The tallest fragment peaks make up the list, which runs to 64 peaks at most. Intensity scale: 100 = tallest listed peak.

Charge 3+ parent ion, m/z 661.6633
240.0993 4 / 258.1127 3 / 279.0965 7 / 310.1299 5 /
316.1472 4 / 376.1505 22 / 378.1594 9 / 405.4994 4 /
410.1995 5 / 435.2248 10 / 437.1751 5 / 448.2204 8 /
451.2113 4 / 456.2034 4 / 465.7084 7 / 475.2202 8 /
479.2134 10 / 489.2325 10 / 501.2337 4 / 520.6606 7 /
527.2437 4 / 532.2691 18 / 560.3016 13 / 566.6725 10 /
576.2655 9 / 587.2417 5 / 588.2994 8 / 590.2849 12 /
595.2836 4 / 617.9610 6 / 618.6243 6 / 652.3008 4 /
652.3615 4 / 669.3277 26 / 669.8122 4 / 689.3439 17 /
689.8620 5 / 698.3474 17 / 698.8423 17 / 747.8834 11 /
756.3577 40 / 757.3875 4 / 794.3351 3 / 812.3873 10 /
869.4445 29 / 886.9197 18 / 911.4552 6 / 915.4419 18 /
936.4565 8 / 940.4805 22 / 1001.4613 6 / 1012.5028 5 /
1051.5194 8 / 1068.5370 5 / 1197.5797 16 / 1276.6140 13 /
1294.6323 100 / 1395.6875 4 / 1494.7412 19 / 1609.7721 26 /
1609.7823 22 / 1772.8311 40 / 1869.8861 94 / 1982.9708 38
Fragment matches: 532.27 is y4 | 669.33 is y5 | 756.36 is y6 | 869.44 is y7 | 435.22 is y7++ | 940.48 is y8 | 1068.54 is y9 | 1197.58 is y10 | 1294.63 is y11 | 1395.69 is y12 | 698.35 is y12++ | 1494.74 is y13 | 747.88 is y13++ | 1609.78 is y14 | 1772.83 is y15 | 886.92 is y15++ | 1869.89 is y16 | 489.23 is b4 | 588.30 is b5 | 689.34 is b6 | 915.44 is b8 | 652.30 is y5-NH3 | 1051.52 is y9-NH3 | 590.28 is y10-H2O++ | 1276.61 is y11-H2O | 560.30 is a5 | 1982.97 is parent | 279.10 is int YD | 316.15 is int DVT | 376.15 is int PYD | 456.20 is int TPEQ | 479.21 is int YDVT | 576.27 is int PYDVT
Putative IDs:
- LPYDVTPEQALSHEEVR [99%]
PTMs: none
Calculated monoisotopic mass: 1981.9745 Da
Mass error: -3.2 ppm
Share of listed intensity explained: 77%
Bonds covered: 13 of 16
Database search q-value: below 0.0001
From protein: Ras GTPase-activating-like protein IQGAP1 (IQGAP1, A0A3Q1MIB0)
Protein positions: 1112-1128
Organism: Bos taurus

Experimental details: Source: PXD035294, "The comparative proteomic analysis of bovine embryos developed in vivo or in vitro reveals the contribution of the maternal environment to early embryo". Derived from Bos taurus. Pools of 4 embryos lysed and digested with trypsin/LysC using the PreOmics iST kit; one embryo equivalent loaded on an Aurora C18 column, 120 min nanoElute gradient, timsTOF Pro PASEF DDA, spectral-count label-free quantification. The sample: material: pool of 4 embryos; time: 4-6 cell stage. Enzyme used for proteolysis: trypsin. The instrument in this experiment was timsTOF.